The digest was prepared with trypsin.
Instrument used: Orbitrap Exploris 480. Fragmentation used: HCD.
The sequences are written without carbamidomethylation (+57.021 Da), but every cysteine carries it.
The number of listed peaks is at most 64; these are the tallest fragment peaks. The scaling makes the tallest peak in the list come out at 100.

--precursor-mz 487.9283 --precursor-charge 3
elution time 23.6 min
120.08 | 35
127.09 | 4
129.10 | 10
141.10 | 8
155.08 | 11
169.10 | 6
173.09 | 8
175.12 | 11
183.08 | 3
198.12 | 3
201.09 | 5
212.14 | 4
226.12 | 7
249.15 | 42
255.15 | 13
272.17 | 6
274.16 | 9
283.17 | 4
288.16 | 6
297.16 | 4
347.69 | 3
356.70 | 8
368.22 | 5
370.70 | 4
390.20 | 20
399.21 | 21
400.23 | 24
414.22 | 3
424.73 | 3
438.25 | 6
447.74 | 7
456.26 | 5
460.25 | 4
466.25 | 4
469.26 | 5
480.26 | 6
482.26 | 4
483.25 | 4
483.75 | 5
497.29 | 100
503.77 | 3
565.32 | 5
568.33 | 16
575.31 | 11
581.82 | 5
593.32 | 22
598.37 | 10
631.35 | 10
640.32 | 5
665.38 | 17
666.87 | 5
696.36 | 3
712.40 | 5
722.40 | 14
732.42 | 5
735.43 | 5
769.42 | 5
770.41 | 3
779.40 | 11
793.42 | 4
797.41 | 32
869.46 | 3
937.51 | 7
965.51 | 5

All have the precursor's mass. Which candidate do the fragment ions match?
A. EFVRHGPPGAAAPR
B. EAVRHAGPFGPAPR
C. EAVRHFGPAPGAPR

The answer is C. The b and y ions that match come to 4 for A, 15 for B and 23 for C.

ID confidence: very high
Ion assignments: immonium F at 120.08 | internal GP-CO at 127.09 | internal PA-CO at 141.10 | internal GP at 155.08 | internal PA at 169.10 | a2 at 173.09 | y1 at 175.12 | b2-H2O at 183.08 | b2 at 201.09 | internal GPA at 226.12 | y5(2+) at 249.15 | y2-NH3 at 255.15 | y2 at 272.17 | b5-H2O(2+) at 288.16 | b5(2+) at 297.16 | b6(2+) at 370.70 | b7-H2O(2+) at 390.20 | b7(2+) at 399.21 | y4 at 400.23 | b4-H2O at 438.25 | b8(2+) at 447.74 | b4 at 456.26 | y5-NH3 at 480.26 | prec-NH3(3+) at 482.26 | b9(2+) at 483.25 | b9(2+) iso1 at 483.75 | y5 at 497.29 | y10(2+) at 503.77 | a5 at 565.32 | y6 at 568.33 | b5-H2O at 575.31 | y11(2+) at 581.82 | b5 at 593.32 | y12(2+) at 631.35 | y7 at 665.38 | y13(2+) at 666.87 | y8 at 722.40 | a7 at 769.42 | b7-H2O at 779.40 | b7 at 797.41 | y9 at 869.46 | a9 at 937.51 | b9 at 965.51